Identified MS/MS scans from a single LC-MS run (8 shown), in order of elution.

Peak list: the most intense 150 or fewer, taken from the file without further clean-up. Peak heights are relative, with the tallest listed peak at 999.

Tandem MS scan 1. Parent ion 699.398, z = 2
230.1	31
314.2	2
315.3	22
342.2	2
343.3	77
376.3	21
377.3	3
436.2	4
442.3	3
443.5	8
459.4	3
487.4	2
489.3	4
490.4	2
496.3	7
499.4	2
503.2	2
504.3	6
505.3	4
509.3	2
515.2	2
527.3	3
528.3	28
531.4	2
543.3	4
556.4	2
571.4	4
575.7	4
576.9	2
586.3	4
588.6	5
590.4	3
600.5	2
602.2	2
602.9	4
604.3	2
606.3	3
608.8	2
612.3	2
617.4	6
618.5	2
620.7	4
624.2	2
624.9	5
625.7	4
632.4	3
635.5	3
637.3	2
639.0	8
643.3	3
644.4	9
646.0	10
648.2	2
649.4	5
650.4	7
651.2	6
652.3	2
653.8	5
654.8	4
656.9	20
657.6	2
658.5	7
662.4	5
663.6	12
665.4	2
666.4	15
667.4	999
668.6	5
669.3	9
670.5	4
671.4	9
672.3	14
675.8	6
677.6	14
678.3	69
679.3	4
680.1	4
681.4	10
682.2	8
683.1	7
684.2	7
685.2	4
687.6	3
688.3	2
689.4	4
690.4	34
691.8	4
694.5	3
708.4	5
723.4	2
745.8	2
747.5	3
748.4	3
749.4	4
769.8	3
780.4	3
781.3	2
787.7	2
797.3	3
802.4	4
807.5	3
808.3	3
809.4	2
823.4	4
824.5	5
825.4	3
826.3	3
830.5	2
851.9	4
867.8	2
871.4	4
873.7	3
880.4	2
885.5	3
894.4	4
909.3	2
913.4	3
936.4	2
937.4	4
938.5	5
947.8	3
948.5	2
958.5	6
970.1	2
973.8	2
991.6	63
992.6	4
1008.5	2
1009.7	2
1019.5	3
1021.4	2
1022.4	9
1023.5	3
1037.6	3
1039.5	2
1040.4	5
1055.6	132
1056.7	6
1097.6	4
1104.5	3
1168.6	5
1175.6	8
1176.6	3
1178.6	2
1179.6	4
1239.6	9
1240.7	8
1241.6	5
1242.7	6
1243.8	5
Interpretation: [+229.1629]-LPSYGM[+15.9949]QK[+229.1629], 90%
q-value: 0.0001; From protein: ATP-dependent DNA/RNA helicase DHX36 (DHX36, Q9H2U1); Observed mass: 1396.781 Da
Peak assignments: 1055.6: y7+; 343.3: b1+; 528.3: y7++; 315.3: a1+; 376.3: y1+; 1056.7: y7+ isotope; 377.3: y1+ isotope

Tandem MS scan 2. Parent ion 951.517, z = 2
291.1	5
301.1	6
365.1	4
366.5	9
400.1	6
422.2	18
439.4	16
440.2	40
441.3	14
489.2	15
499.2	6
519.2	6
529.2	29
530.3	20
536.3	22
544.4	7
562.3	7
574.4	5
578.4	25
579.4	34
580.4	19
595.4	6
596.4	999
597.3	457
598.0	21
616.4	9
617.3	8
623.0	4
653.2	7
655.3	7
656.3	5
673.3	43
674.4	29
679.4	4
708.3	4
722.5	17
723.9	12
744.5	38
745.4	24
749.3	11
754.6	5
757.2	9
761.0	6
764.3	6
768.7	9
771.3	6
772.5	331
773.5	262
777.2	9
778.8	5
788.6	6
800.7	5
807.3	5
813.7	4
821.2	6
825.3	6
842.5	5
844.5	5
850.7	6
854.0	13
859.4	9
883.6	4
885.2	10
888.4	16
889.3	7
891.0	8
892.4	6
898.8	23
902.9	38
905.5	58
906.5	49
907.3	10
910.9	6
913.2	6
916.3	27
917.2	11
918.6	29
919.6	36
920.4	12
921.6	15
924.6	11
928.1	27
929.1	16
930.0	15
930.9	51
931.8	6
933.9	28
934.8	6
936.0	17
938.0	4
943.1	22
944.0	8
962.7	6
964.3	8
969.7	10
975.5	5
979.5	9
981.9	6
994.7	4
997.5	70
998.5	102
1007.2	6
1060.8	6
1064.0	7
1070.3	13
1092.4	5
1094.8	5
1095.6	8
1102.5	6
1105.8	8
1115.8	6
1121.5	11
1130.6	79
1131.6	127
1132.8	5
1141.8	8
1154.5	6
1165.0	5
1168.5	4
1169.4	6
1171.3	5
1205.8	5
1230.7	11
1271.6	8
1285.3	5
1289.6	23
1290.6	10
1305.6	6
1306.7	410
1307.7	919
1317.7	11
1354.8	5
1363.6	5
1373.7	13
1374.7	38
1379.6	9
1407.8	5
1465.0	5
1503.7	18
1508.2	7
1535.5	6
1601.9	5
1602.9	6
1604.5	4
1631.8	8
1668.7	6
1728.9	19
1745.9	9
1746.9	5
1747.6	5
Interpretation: [+229.1629]-AVESGVPQPPDPPVQR, 90%
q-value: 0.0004; From protein: BRCA2 and CDKN1A-interacting protein (BCCIP, Q9P287); Observed mass: 1901.019 Da
Peak assignments: 596.4: y5+; 597.3: y5+ isotope; 1306.7: b11+; 772.5: b6+; 1130.6: y10+; 997.5: b8+; 905.5: y8+; 673.3: b5+; 744.5: a6+; 579.4: y5-NH3+; 529.2: b3+; 578.4: y5-H2O+; 1289.6: b11-NH3+; 1290.6: b11-NH3+ isotope

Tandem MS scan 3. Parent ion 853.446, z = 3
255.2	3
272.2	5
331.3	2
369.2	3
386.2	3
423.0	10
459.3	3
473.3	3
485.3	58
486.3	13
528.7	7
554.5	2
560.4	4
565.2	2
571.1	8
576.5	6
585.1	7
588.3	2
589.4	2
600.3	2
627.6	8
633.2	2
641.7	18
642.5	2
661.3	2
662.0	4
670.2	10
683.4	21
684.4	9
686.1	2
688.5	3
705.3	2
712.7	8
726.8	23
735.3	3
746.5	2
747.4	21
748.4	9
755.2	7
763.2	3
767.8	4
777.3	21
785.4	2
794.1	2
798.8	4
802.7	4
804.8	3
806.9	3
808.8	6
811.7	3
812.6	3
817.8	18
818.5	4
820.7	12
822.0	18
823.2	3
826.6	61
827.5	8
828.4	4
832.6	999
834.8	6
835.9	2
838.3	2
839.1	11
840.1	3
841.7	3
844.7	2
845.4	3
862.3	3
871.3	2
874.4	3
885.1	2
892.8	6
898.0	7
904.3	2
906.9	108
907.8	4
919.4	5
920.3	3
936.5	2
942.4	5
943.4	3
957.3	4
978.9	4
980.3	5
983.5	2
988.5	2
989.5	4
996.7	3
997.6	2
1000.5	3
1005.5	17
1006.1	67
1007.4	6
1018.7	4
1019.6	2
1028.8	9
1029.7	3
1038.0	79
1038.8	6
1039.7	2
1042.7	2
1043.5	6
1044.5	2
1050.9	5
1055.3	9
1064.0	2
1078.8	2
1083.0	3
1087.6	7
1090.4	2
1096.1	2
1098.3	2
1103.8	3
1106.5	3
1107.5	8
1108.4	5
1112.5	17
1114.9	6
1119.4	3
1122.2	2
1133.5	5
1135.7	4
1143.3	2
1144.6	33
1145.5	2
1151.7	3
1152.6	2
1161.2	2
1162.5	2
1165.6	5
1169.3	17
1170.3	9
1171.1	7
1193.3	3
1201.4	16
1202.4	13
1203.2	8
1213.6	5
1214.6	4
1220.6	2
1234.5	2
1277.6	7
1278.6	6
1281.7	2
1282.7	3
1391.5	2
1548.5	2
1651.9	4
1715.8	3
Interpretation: [+229.1629]-TQTQRPNLIGLTSGDM[+15.9949]DVNPR, 90%
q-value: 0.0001; From protein: RNA-binding protein 27 (RBM27, Q9P2N5); Observed mass: 2557.316 Da
Peak assignments: 906.9: b15++; 1038.0: b17++; 826.6: b5-H2O+; 485.3: y4+; 1144.6: b19++; 726.8: b11++; 747.4: y6+; 777.3: b12++; 486.3: y4+ isotope; 748.4: y6+ isotope; 827.5: b5-H2O+ isotope

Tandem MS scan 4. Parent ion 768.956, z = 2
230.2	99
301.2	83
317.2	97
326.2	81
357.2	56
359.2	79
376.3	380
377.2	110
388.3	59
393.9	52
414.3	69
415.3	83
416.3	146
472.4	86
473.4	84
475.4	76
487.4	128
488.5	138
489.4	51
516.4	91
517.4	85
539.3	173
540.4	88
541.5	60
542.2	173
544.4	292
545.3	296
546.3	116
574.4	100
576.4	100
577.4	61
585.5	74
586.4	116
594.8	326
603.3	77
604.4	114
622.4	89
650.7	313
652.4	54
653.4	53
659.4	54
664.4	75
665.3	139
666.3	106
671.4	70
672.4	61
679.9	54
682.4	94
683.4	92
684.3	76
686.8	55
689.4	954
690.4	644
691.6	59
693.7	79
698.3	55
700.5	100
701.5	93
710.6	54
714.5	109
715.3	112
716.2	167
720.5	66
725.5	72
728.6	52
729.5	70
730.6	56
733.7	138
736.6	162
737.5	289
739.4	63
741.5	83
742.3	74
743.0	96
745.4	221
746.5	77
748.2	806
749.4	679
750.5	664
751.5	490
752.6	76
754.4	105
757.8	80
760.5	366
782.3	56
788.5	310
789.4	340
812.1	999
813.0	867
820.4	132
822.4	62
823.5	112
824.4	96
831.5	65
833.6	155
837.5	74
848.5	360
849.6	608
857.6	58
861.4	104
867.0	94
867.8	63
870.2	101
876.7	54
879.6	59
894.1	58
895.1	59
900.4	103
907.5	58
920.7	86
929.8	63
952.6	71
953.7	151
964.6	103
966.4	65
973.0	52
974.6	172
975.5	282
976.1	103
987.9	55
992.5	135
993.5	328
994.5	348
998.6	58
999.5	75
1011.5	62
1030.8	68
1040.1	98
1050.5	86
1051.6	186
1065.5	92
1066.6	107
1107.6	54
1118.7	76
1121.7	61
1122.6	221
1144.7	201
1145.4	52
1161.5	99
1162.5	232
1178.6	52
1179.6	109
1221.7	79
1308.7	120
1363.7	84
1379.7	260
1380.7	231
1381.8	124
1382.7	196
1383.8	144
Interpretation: [+229.1629]-SVASDVPLYK[+229.1629], 99%
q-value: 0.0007; From protein: Polycomb group protein ASXL1 (ASXL1, Q8IXJ9); Observed mass: 1535.897 Da
Peak assignments: 689.4: b5+; 749.4: y4+; 376.3: y1+; 848.5: y5+; 788.5: b6+; 539.3: y2+; 416.3: b2+; 487.4: b3+; 377.2: y1+ isotope; 574.4: b4+; 317.2: b1+; 1050.5: y7+; 359.2: y1-NH3+; 671.4: b5-H2O+; 831.5: y5-NH3+; 1121.7: y8+; 388.3: a2+; 857.6: a7+; 998.6: b8+; 652.4: y3+

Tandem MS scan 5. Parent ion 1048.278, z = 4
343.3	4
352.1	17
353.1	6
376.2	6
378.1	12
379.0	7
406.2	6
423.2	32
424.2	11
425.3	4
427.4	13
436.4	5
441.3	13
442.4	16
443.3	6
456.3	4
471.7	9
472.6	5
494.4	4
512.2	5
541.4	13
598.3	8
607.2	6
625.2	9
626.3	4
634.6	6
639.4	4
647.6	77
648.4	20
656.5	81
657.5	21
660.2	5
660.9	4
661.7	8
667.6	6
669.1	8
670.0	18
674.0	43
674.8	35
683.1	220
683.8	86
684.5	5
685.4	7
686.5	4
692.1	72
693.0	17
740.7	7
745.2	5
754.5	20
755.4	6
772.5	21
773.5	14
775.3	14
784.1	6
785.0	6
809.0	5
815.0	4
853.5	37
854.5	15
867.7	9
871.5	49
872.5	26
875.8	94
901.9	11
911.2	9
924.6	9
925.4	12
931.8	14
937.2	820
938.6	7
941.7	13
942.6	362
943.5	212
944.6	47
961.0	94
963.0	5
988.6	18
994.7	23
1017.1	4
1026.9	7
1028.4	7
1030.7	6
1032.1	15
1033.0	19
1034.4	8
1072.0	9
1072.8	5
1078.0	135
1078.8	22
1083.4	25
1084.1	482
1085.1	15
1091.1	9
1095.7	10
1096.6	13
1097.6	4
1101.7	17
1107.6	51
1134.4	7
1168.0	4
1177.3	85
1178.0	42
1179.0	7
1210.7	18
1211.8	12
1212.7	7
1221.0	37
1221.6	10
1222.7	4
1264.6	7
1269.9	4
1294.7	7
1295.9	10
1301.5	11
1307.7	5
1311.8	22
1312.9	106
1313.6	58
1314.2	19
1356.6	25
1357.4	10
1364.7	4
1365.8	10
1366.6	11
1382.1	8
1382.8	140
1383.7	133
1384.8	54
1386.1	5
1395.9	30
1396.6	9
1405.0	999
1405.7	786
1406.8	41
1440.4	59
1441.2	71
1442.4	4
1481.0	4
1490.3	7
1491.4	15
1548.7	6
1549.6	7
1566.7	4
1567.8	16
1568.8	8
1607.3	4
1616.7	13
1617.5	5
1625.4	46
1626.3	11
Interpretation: [+229.1629]-IVVGSSVAPGNTAPSPSSPTSPTSDATTSLEM[+15.9949]NNPHAIPR, 90%
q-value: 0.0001; From protein: Protein numb homolog (NUMB, P49757); Observed mass: 4189.083 Da
Peak assignments: 1405.0: y27++; 937.2: y27+++; 942.6: b8+; 683.1: b13-H2O++; 943.5: b8+ isotope; 1382.8: b13+; 1078.0: y20++; 1383.7: b13+ isotope; 1312.9: y25++; 875.8: y25+++; 1177.3: y22++; 656.5: b12++; 1440.4: y28++; 871.5: b7+; 1221.0: y23++; 853.5: b7-H2O+; 872.5: b7+ isotope; 1356.6: y26++; 1311.8: b12+; 772.5: b6+; 754.5: b6-H2O+; 854.5: b7-H2O+ isotope; 755.4: b6-H2O+ isotope

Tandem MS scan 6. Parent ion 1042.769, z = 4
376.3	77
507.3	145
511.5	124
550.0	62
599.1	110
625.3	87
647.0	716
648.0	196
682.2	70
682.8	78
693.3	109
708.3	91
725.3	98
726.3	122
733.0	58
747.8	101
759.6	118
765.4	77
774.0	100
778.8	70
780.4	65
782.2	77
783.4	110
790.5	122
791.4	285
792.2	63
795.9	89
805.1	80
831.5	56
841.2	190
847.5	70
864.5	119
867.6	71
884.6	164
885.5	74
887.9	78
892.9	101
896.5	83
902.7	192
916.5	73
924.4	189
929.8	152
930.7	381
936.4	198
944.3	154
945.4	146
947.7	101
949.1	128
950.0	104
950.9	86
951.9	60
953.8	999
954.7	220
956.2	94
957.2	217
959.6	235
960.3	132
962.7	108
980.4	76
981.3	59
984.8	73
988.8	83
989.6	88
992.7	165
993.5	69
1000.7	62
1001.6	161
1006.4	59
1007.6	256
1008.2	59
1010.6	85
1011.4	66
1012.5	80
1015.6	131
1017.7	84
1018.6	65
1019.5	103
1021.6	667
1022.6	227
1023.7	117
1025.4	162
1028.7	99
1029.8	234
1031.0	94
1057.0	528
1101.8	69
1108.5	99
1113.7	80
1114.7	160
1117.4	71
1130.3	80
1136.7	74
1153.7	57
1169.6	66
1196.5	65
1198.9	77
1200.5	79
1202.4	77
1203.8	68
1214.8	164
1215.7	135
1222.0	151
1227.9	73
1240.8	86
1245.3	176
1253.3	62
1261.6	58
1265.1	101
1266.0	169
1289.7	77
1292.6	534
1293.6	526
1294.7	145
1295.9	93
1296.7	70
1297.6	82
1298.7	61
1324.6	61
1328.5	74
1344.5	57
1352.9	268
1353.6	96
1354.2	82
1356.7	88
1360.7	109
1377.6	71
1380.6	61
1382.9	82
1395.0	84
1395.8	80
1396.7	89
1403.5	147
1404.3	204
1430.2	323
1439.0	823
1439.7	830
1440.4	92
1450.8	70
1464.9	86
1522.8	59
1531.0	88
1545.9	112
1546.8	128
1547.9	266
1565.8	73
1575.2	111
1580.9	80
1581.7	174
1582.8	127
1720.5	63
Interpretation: [+229.1629]-HLEVVLNQSEAC[+57.0215]ASESQPHSSALTAPSSPGSSWMK[+229.1629], 99%
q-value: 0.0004; From protein: Akirin-1 (AKIRIN1, Q9H9L7); Observed mass: 4167.047 Da
Peak assignments: 1439.0: b25++; 647.0: y10++; 1021.6: y7+; 1292.6: y10+; 1057.0: b17++; 1293.6: y10+ isotope; 1352.9: b23++; 1022.6: y7+ isotope; 924.4: y6+; 992.7: b16++; 884.6: b14++; 1403.5: b24++; 507.3: y2+; 949.1: b15++; 693.3: y3+; 1108.5: y8+; 708.3: b4+; 1531.0: b27++; 625.3: b9++; 1017.7: b7-NH3+; 376.3: y1+; 980.4: y17++; 1136.7: y20++; 867.6: y5+; 1018.6: b7-NH3+ isotope; 780.4: y4+; 733.0: y12++

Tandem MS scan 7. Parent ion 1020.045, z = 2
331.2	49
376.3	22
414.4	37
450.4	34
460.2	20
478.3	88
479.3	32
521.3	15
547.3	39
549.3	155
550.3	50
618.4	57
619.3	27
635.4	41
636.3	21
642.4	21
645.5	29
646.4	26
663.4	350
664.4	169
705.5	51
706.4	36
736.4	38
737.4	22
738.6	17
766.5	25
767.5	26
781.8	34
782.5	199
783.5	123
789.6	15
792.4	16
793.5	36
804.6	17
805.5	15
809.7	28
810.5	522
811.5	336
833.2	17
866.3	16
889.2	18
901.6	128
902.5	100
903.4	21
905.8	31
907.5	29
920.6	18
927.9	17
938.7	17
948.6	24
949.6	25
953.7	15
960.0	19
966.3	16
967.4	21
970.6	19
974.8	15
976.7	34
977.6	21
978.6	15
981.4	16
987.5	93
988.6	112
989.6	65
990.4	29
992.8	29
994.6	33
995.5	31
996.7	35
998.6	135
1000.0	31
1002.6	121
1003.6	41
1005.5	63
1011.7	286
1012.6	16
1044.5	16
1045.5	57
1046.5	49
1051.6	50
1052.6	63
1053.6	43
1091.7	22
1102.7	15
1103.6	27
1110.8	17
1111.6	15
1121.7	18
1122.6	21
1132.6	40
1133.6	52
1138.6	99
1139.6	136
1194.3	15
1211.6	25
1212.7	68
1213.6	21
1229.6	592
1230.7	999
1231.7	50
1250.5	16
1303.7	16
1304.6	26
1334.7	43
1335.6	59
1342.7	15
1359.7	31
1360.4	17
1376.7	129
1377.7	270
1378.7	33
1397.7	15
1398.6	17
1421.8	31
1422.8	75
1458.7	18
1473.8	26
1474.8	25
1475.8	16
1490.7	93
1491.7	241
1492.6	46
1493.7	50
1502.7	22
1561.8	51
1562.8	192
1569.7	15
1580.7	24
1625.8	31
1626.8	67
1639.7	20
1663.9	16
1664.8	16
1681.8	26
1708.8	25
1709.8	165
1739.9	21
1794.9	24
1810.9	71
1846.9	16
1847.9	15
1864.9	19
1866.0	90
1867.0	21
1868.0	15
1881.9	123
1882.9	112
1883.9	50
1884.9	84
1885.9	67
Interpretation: [+229.1629]-TFANFPSGSPVSASTLAR, 99%
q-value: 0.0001; From protein: E3 ubiquitin-protein ligase XIAP (XIAP, P98170); Observed mass: 2038.075 Da
Peak assignments: 1229.6: y13+; 810.5: b5+; 663.4: b4+; 811.5: b5+ isotope; 782.5: a5+; 1562.8: b14-NH3+; 664.4: b4+ isotope; 549.3: b3+; 1376.7: y14+; 901.6: y9+; 988.6: y10+; 1138.6: b9+; 1490.7: y15+; 478.3: b2+; 1212.7: y13-NH3+; 989.6: y10+ isotope; 618.4: y6+; 1045.5: y11+; 705.5: y7+; 550.3: b3+ isotope; 1051.6: b8+; 331.2: b1+; 1334.7: b11+; 635.4: a4+; 1132.6: y12+; 547.3: y5+; 793.5: b5-NH3+; 450.4: a2+; 994.6: b7+; 479.3: b2+ isotope; 1421.8: b12+; 1359.7: y14-NH3+; 907.5: b6+; 645.5: b4-H2O+; 619.3: y6+ isotope; 1473.8: y15-NH3+; 1211.6: y13-H2O+; 1708.8: y17+; 1213.6: y13-NH3+ isotope

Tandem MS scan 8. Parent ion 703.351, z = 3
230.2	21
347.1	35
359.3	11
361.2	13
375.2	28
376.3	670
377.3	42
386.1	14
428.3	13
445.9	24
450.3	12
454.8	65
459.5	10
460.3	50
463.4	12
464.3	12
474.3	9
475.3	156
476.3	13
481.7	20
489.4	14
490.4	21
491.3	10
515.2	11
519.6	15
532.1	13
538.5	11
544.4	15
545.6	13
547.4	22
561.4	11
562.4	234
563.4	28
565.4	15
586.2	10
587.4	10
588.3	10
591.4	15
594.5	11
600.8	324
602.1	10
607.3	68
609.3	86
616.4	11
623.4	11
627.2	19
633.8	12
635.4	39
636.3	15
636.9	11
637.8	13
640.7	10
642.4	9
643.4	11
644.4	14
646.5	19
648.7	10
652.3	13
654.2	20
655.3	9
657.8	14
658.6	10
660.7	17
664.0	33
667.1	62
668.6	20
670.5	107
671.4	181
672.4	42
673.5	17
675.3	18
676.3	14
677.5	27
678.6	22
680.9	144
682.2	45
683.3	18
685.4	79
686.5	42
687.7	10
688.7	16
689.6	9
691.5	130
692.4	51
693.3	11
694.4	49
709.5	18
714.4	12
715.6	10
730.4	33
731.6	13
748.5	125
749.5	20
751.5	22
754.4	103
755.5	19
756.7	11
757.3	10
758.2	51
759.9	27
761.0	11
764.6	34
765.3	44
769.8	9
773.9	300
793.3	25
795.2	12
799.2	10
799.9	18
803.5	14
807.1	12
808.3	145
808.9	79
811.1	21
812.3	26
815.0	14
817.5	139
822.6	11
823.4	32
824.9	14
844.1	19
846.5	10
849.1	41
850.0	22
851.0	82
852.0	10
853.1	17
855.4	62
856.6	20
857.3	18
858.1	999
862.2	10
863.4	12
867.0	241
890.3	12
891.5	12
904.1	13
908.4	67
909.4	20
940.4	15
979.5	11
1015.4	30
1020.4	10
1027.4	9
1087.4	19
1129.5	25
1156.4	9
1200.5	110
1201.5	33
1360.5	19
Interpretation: [+229.1629]-MVFFTC[+57.0215]NAC[+57.0215]GESVK[+229.1629], 99%
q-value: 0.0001; From protein: Cell growth-regulating nucleolar protein (LYAR, Q9NX58); Observed mass: 2107.031 Da
Peak assignments: 858.1: b13-H2O++; 376.3: y1+; 600.8: b8++; 773.9: b11++; 867.0: b13++; 562.4: y3+; 475.3: y2+; 808.3: b12-H2O++; 680.9: b9++; 817.5: b12++; 691.5: y4+; 748.5: y5+; 1200.5: b8+; 754.4: b4+; 607.3: b3+; 908.4: y6+; 454.8: y6++; 855.4: b5+; 692.4: y4+ isotope; 460.3: b2+; 377.3: y1+ isotope; 730.4: y5-H2O+; 1201.5: b8+ isotope; 1015.4: b6+; 563.4: y3+ isotope; 1129.5: b7+; 547.4: y8++; 751.5: y11++; 490.4: y7++; 749.5: y5+ isotope; 856.6: b5+ isotope; 909.4: y6+ isotope; 755.5: b4+ isotope; 476.3: y2+ isotope

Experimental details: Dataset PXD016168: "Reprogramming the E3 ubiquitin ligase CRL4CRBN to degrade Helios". The sample derives from Homo sapiens. The peptides result from digestion with trypsin. Note that the data were acquired on Orbitrap Fusion Lumos with CID fragmentation. Low-resolution MS/MS; allow 0.5 m/z on fragment masses.